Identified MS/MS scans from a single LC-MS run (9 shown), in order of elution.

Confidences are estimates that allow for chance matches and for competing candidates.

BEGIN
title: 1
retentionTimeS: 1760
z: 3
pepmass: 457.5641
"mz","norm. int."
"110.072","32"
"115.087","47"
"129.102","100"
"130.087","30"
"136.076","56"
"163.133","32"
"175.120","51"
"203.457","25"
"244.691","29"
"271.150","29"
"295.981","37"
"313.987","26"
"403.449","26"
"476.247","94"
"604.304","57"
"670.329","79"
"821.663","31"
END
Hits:
* RNPTGSGPQSVDR | 0.90
Marked peaks: 175.120 = y1, 271.150 = b2, 476.247 = y4, 604.304 = y5, 670.329 = b7

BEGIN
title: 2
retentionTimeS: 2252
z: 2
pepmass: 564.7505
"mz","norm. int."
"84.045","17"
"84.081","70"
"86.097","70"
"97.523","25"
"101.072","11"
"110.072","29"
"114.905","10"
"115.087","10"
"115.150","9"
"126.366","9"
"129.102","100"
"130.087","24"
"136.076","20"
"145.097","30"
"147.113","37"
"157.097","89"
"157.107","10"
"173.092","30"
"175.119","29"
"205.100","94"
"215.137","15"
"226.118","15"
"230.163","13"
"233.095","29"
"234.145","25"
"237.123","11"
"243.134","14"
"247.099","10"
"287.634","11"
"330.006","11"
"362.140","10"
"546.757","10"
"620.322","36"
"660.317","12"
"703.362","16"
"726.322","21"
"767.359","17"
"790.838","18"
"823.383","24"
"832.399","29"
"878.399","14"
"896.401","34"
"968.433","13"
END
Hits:
* TMEM(ox)GSELSK | 0.99
Marked peaks: 84.045 = immonium E-H2O, 84.081 = immonium K-NH3, 86.097 = immonium L/I, 129.102 = y1-H2O, 130.087 = y1-NH3, 147.113 = y1, 205.100 = a2, 233.095 = b2, 234.145 = y2, 362.140 = b3, 620.322 = y6, 703.362 = y7-CH4SO, 767.359 = y7, 832.399 = y8-CH4SO, 878.399 = y8-H2O, 896.401 = y8

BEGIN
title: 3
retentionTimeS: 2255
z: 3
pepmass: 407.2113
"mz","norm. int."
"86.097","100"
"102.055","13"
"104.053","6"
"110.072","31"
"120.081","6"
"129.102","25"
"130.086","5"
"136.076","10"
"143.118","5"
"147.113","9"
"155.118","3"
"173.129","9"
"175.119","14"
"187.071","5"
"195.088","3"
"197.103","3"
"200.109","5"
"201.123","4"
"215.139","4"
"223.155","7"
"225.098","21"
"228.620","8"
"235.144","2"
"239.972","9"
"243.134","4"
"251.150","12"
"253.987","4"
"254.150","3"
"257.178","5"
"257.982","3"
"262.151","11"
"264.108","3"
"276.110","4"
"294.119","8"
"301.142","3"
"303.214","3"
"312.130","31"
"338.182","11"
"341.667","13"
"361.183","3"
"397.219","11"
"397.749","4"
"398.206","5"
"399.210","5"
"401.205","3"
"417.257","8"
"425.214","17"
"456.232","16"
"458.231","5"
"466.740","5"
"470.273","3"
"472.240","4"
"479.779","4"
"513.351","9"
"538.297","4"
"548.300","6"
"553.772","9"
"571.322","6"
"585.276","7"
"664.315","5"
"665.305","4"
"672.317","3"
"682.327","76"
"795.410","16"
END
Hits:
* LSSHLPEGHSR | 0.99
Marked peaks: 86.097 = immonium L/I, 102.055 = immonium E, 110.072 = immonium H, 173.129 = a2, 175.119 = y1, 187.071 = int. EG, 195.088 = int. GH, 197.103 = int. SH-CO, 200.109 = y3++, 201.123 = b2, 223.155 = int. HL-CO, 225.098 = int. SH, 228.620 = y4++, 251.150 = int. HL, 262.151 = y2, 294.119 = int. SSH-H2O, 312.130 = int. SSH, 338.182 = int. SHL, 341.667 = y6++, 397.219 = a4, 398.206 = y7++, 399.210 = y3, 401.205 = p-H2O+++, 425.214 = b4, 456.232 = y4, 466.740 = y8++, 538.297 = b5, 553.772 = y10++, 585.276 = y5, 664.315 = y6-H2O, 665.305 = y6-NH3, 682.327 = y6, 795.410 = y7

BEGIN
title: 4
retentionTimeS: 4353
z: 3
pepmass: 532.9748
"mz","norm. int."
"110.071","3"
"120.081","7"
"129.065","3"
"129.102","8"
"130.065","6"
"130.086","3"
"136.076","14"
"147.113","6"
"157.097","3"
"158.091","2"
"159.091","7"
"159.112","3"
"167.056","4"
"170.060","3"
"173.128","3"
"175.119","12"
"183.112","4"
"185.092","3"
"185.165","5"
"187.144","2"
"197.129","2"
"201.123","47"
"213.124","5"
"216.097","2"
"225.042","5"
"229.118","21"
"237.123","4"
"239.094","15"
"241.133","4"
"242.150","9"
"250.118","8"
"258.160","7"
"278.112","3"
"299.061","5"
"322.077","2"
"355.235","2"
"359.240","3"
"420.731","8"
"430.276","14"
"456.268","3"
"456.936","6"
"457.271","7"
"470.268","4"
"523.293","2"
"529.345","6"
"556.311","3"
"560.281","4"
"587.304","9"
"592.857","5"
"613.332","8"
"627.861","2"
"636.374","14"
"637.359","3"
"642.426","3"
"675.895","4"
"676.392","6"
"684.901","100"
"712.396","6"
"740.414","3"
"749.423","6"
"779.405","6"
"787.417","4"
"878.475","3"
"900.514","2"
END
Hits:
* VEPSKREELVAAIR | 0.99
Marked peaks: 157.097 = int. PS-CO, 158.091 = y1-NH3, 175.119 = y1, 185.092 = int. PS, 201.123 = a2, 229.118 = b2, 359.240 = y3, 430.276 = y4, 456.936 = y12+++, 457.271 = y12+++ isotope, 523.293 = b5-H2O, 529.345 = y5, 592.857 = y10++, 627.861 = y11-NH3++, 636.374 = y11++, 642.426 = y6, 675.895 = y12-H2O++, 676.392 = y12-NH3++, 684.901 = y12++, 740.414 = y13-H2O++, 749.423 = y13++, 900.514 = y8
Probable co-eluting peptide: GALLVGPPGTGK, charge 2, m/z 533.82; its peaks: 129.065 = b2, 147.113 = y1, 242.150 = b3, 355.235 = b4, 556.311 = y6, 613.332 = y7, 712.396 = y8

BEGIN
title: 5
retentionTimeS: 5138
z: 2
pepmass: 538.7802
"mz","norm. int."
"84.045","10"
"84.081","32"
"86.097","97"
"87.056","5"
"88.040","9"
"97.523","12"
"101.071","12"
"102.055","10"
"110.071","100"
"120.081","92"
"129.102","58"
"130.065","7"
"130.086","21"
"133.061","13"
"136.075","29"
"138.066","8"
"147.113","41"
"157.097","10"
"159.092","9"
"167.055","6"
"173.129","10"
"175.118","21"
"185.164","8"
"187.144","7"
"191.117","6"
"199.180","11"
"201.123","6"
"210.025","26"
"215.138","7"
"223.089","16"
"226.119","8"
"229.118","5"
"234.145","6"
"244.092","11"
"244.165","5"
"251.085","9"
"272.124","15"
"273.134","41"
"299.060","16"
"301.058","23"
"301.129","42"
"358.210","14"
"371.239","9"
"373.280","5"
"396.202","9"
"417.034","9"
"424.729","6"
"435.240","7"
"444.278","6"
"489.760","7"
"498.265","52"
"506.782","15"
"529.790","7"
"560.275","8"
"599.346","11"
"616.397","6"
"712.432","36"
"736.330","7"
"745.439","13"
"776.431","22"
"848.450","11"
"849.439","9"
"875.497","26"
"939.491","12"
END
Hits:
* HYLLDLM(ox)R | 0.99
Marked peaks: 86.097 = immonium L/I, 88.040 = immonium D, 110.071 = immonium H, 136.075 = immonium Y, 175.118 = y1, 273.134 = a2, 301.129 = b2, 371.239 = y3-CH4SO, 396.202 = b3-H2O, 435.240 = y3, 506.782 = p-CH4SO++, 599.346 = y5-CH4SO, 712.432 = y6-CH4SO, 776.431 = y6, 875.497 = y7-CH4SO, 939.491 = y7

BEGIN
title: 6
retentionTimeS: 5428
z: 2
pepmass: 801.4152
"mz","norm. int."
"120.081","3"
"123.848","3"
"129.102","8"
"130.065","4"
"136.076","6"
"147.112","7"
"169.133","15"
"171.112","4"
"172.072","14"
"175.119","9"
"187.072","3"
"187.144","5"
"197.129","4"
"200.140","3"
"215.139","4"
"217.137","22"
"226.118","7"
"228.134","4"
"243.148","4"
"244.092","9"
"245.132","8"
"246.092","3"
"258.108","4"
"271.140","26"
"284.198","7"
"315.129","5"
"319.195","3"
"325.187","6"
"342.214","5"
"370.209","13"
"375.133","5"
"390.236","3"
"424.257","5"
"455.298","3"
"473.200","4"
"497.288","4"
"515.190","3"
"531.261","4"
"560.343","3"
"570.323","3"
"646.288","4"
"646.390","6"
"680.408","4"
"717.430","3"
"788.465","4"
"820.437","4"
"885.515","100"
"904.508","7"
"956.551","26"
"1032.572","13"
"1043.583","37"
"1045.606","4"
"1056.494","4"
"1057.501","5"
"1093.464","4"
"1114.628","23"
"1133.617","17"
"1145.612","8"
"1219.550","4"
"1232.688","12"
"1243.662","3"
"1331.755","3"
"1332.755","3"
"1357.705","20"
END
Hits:
* LMGGEASAPAAATSVLR | 0.90
Marked peaks: 175.119 = y1, 187.072 = int. GE, 217.137 = a2, 244.092 = int. GGE, 245.132 = b2, 246.092 = int. MGG, 258.108 = int. GEA, 315.129 = int. GGEA, 375.133 = int. MGGE, 646.288 = b7, 646.390 = y6, 717.430 = y7, 788.465 = y8, 885.515 = y9, 956.551 = y10, 1043.583 = y11, 1114.628 = y12, 1243.662 = y13, 1357.705 = y15

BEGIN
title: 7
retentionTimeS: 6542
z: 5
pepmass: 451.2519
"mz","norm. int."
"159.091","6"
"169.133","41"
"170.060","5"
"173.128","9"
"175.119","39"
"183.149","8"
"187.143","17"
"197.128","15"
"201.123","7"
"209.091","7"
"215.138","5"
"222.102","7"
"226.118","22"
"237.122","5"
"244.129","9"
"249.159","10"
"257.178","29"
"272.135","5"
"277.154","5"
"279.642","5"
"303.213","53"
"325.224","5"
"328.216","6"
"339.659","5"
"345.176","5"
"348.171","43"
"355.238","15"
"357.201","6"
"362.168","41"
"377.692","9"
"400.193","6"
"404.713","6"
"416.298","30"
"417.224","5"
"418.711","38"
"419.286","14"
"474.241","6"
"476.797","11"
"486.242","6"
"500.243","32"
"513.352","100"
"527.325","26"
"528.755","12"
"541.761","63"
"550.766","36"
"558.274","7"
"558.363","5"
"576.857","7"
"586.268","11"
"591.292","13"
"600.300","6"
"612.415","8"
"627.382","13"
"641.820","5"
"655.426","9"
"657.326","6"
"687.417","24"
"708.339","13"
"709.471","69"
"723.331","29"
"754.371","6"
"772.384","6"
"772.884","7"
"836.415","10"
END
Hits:
* DRQWHLYTVTDKPVPIKR | 0.99
Marked peaks: 159.091 = immonium W, 169.133 = int. PV-CO, 173.128 = int. TV-CO, 175.119 = y1, 197.128 = int. PV, 201.123 = int. TV, 244.129 = int. DK, 249.159 = int. LY-CO, 257.178 = y4++, 272.135 = b2, 277.154 = int. LY, 303.213 = y2, 325.224 = int. KPV, 345.176 = int. TDK, 355.238 = y6++, 362.168 = b5++, 400.193 = b3, 416.298 = y3, 418.711 = b6++, 419.286 = y7++, 476.797 = y8++, 500.243 = b7++, 513.352 = y4, 527.325 = y9++, 541.761 = b8-H2O++, 550.766 = b8++, 558.274 = a4, 576.857 = y10++, 586.268 = b4, 591.292 = b9-H2O++, 600.300 = b9++, 612.415 = y5, 627.382 = y11++, 641.820 = b10-H2O++, 708.339 = b11++, 709.471 = y6, 723.331 = b5, 772.384 = b12++, 772.884 = b12++ isotope, 836.415 = b6

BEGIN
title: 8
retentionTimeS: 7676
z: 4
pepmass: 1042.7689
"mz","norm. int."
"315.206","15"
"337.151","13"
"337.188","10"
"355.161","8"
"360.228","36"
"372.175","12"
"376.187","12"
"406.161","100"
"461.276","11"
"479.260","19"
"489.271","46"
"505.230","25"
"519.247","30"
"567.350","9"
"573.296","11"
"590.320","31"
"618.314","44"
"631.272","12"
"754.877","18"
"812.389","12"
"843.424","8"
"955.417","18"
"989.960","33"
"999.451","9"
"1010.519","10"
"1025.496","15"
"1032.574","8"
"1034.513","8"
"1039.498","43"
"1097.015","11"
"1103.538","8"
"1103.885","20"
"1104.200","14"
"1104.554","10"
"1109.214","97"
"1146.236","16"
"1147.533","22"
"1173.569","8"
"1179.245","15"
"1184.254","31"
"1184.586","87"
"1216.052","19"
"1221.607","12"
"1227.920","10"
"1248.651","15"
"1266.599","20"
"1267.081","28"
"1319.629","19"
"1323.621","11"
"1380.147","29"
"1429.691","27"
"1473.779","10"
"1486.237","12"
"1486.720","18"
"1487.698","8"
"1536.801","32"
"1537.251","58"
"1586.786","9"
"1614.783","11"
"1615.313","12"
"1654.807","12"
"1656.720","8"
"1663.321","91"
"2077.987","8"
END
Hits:
* IVFEEPQPGVTIVNLTHTDVPEEDRYGNATVVENTER | 0.90
Marked peaks: 337.151 = int. EPQ-H2O, 355.161 = int. EPQ, 360.228 = b3, 376.187 = int. VFE, 406.161 = int. FEE, 461.276 = a4, 479.260 = int. PQPGV, 489.271 = b4, 505.230 = int. VFEE, 519.247 = y4, 567.350 = int. PGVTIV, 590.320 = a5, 618.314 = b5, 631.272 = y5-NH3, 754.877 = y13++, 812.389 = y14++, 843.424 = b7, 989.960 = y17++, 1039.498 = y18++, 1097.015 = y19++, 1109.214 = y30+++, 1147.533 = y20++, 1184.254 = y32+++, 1184.586 = y32+++ isotope, 1216.052 = y21++, 1266.599 = y22++, 1380.147 = y24++, 1429.691 = y25++, 1486.237 = y26++, 1614.783 = y29++, 1654.807 = y30-NH3++, 1663.321 = y30++, 2077.987 = y18

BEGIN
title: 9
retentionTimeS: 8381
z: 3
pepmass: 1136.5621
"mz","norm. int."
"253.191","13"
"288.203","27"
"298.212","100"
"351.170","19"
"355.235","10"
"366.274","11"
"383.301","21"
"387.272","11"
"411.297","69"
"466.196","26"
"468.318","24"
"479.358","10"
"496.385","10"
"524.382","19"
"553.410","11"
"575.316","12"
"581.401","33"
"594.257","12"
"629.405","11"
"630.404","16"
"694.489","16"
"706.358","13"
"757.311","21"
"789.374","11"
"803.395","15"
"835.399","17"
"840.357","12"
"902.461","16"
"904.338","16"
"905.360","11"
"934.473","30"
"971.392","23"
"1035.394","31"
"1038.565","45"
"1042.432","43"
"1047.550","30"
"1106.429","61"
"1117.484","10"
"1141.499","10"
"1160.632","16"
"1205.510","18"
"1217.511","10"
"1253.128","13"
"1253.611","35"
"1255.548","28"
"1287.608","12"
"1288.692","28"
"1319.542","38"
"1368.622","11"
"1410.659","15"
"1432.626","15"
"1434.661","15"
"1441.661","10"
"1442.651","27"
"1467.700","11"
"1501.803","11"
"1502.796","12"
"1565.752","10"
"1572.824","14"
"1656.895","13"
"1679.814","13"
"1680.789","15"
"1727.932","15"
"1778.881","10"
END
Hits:
* ALLLLGLSSGPDHPDVAATFINVAMM(ox)YQDM(ox)GK | 0.90
* ALLLLGLSSGPDHPDVAATFINVAM(ox)MYQDM(ox)GK | 0.10
Marked peaks, taking the likeliest candidate: 298.212 = b3, 351.170 = y3, 383.301 = a4, 411.297 = b4, 466.196 = y4, 496.385 = a5, 524.382 = b5, 553.410 = a6, 581.401 = b6, 594.257 = y5, 694.489 = b7, 757.311 = y6, 840.357 = y7-CH4SO, 971.392 = y8-CH4SO, 1035.394 = y8, 1042.432 = y9-CH4SO, 1106.429 = y9, 1141.499 = y10-CH4SO, 1205.510 = y10, 1255.548 = y11-CH4SO, 1319.542 = y11, 1368.622 = y12-CH4SO, 1410.659 = y27-CH4SO++, 1432.626 = y12, 1442.651 = y27++, 1656.895 = b17, 1727.932 = b18

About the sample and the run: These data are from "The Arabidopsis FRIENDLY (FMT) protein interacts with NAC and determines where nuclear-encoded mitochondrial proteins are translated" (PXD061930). The sample was prepared from Arabidopsis thaliana. The study asks which proteins are near the Arabidopsis FRIENDLY (FMT) protein during translation, using TurboID proximity labelling. Seedlings expressing Turbo-FMT or the Turbo-YFP control were labelled with biotin, with or without prior cycloheximide to block translation. Biotinylated proteins were purified and identified by LC-MS/MS. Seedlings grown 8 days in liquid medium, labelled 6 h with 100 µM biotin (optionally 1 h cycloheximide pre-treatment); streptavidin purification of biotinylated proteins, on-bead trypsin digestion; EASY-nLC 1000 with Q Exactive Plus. The sample was digested using trypsin. Measured on Q Exactive Plus.